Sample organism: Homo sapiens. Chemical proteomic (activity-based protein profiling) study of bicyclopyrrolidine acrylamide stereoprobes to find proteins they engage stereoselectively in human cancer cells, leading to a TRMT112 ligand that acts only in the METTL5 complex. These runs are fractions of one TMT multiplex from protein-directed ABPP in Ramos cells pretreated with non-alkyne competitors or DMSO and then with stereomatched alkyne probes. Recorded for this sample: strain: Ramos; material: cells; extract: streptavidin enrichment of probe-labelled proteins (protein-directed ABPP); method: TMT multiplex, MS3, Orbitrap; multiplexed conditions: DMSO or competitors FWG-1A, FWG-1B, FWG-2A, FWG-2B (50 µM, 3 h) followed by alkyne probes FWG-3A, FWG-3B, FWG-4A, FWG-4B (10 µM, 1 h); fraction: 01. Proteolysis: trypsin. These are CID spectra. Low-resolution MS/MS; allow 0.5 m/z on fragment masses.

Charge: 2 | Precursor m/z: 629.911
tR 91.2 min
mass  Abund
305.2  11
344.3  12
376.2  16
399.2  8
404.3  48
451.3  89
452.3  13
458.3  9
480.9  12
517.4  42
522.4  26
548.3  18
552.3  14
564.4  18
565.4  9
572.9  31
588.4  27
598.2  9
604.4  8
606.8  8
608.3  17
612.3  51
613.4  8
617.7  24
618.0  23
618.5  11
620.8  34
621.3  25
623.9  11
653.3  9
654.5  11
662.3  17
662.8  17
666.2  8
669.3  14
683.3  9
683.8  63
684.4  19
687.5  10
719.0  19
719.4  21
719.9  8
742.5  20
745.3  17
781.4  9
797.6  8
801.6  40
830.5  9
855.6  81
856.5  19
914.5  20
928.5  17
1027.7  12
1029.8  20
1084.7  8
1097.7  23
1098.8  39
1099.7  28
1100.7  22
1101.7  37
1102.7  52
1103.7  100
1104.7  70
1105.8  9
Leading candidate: (tmtpro)-VLAVNILGR
Probability: 99%
Next best: -
Modified residues: a TMTpro tag on the N-terminus
Bonds covered: 8 of 8
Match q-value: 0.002
Protein: AP-1 complex subunit gamma-like 2 (AP1G2, O75843)
Location: 308-316
Taxon: Homo sapiens
Stretches of unproven order: none
Ions assigned:
  855.6 y8
  404.3 b1
  517.4 b2
  801.6 b5
  620.8 p-18^2
  588.4 b3
  914.5 b6
  742.5 y7
  856.5 y8 iso1
  376.2 a1
  1027.7 b7
  687.5 b4
  458.3 y4
  1084.7 b8